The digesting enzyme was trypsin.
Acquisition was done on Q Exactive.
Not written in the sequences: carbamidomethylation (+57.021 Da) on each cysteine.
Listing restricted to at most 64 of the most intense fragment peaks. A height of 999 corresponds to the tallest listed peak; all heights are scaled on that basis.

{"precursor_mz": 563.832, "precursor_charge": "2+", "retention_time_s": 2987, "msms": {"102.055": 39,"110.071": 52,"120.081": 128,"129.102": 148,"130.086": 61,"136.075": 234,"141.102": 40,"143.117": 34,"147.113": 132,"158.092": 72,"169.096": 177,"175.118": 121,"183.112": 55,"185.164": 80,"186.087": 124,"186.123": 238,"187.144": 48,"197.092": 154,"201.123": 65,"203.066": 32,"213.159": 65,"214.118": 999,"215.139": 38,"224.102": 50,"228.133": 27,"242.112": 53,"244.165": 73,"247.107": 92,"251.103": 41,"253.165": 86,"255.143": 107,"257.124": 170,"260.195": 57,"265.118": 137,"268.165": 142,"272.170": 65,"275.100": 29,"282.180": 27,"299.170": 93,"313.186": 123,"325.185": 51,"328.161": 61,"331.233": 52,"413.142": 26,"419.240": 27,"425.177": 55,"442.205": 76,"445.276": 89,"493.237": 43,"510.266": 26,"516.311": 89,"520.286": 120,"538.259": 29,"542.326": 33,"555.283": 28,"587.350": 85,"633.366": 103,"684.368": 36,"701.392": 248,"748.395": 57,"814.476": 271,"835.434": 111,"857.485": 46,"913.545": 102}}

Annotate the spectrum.
147.113 → y1+
260.195 → y2+
331.233 → y3+
445.276 → y4+
516.311 → y5+
587.350 → y6+
701.392 → y7+
814.476 → y8+
913.545 → y9+
214.118 → b2+
313.186 → b3+
129.102 → y1-H2O+
130.086 → y1-NH3+
684.368 → y7-NH3+
197.092 → b2-NH3+
186.123 → a2+
158.092 → internal NA-CO
185.164 → internal VL-CO
186.087 → internal NA
213.159 → internal VL
228.133 → internal LN
257.124 → internal NAA
299.170 → internal LNA
328.161 → internal AANA

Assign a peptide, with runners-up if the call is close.
VNVLNAANALK
Confidence: 99%
Further peaks fit a co-eluting peptide: EYSDITFPR [z=2] - y1+ 175.118, y2+ 272.170, y3+ 419.240, y4+ 520.286, y5+ 633.366, y6+ 748.395, y7+ 835.434